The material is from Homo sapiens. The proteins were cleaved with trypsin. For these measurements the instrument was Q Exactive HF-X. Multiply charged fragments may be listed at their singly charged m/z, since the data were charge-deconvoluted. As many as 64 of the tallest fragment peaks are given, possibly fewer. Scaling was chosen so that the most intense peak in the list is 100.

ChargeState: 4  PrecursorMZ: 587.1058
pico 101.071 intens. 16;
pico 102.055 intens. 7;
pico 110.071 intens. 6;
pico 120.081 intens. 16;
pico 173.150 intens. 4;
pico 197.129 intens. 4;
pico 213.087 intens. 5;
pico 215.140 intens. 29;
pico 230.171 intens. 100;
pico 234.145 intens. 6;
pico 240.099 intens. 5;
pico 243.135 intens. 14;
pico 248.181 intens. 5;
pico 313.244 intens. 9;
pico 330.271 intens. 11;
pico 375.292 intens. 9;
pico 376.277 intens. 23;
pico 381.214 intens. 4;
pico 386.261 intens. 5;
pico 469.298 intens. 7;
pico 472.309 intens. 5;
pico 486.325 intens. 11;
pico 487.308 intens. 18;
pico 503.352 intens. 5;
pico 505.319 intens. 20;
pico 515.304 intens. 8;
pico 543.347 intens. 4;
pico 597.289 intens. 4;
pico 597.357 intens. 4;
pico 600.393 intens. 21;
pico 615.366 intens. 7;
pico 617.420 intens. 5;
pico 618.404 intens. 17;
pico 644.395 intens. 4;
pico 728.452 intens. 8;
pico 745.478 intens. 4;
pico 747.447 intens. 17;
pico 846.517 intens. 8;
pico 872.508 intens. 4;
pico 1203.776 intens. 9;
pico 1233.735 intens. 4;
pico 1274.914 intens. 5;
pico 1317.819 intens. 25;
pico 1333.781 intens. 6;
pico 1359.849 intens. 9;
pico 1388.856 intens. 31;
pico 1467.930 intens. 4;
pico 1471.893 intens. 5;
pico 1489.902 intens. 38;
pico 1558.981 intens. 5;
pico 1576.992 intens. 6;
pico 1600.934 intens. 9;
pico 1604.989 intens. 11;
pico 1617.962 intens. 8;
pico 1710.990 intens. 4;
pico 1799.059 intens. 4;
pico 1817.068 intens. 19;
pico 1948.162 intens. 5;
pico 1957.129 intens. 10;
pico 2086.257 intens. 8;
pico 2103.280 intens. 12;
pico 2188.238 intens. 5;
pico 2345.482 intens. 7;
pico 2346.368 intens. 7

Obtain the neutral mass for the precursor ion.
Evaluating 4 × (m/z − 1.00728) gives 2344.394 Da.

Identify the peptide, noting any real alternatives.
LEK[+229.1629]QQTANK[+229.1629]VEIEK[+229.1629]
Match probability: 99%

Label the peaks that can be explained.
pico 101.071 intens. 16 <imm(Q)>;
pico 102.055 intens. 7 <imm(E)>;
pico 110.071 intens. 6 <unassigned>;
pico 120.081 intens. 16 <unassigned>;
pico 173.150 intens. 4 <unassigned>;
pico 197.129 intens. 4 <unassigned>;
pico 213.087 intens. 5 <unassigned>;
pico 215.140 intens. 29 <a2>;
pico 230.171 intens. 100 <intact tag>;
pico 234.145 intens. 6 <unassigned>;
pico 240.099 intens. 5 <unassigned>;
pico 243.135 intens. 14 <b2>;
pico 248.181 intens. 5 <unassigned>;
pico 313.244 intens. 9 <unassigned>;
pico 330.271 intens. 11 <unassigned>;
pico 375.292 intens. 9 <unassigned>;
pico 376.277 intens. 23 <y1>;
pico 381.214 intens. 4 <unassigned>;
pico 386.261 intens. 5 <unassigned>;
pico 469.298 intens. 7 <unassigned>;
pico 472.309 intens. 5 <internal NK[+229.1629]>;
pico 486.325 intens. 11 <internal K[+229.1629]Q>;
pico 487.308 intens. 18 <y2-H2O>;
pico 503.352 intens. 5 <unassigned>;
pico 505.319 intens. 20 <y2>;
pico 515.304 intens. 8 <unassigned>;
pico 543.347 intens. 4 <internal ANK[+229.1629]>;
pico 597.289 intens. 4 <unassigned>;
pico 597.357 intens. 4 <internal EK[+229.1629]Q-H2O>;
pico 600.393 intens. 21 <b3>;
pico 615.366 intens. 7 <internal EK[+229.1629]Q>;
pico 617.420 intens. 5 <unassigned>;
pico 618.404 intens. 17 <y3>;
pico 644.395 intens. 4 <internal TANK[+229.1629]>;
pico 728.452 intens. 8 <b4>;
pico 745.478 intens. 4 <unassigned>;
pico 747.447 intens. 17 <y4>;
pico 846.517 intens. 8 <y5>;
pico 872.508 intens. 4 <unassigned>;
pico 1203.776 intens. 9 <y6>;
pico 1233.735 intens. 4 <unassigned>;
pico 1274.914 intens. 5 <unassigned>;
pico 1317.819 intens. 25 <y7>;
pico 1333.781 intens. 6 <unassigned>;
pico 1359.849 intens. 9 <unassigned>;
pico 1388.856 intens. 31 <y8>;
pico 1467.930 intens. 4 <unassigned>;
pico 1471.893 intens. 5 <y9-H2O>;
pico 1489.902 intens. 38 <y9>;
pico 1558.981 intens. 5 <unassigned>;
pico 1576.992 intens. 6 <unassigned>;
pico 1600.934 intens. 9 <y10-NH3>;
pico 1604.989 intens. 11 <unassigned>;
pico 1617.962 intens. 8 <y10>;
pico 1710.990 intens. 4 <b11-NH3>;
pico 1799.059 intens. 4 <unassigned>;
pico 1817.068 intens. 19 <unassigned>;
pico 1948.162 intens. 5 <unassigned>;
pico 1957.129 intens. 10 <unassigned>;
pico 2086.257 intens. 8 <y12-NH3>;
pico 2103.280 intens. 12 <y12>;
pico 2188.238 intens. 5 <unassigned>;
pico 2345.482 intens. 7 <unassigned>;
pico 2346.368 intens. 7 <unassigned>

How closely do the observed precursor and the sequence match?
The calculated m/z equals 587.1056; accordingly, the error equals +0.3 ppm.

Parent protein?
Rab GTPase-activating protein 1 (RABGAP1, Q9Y3P9), residues 948 to 961.

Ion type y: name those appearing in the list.
y1, y2, y3, y4, y5, y6, y7, y8, y9, y10 and y12.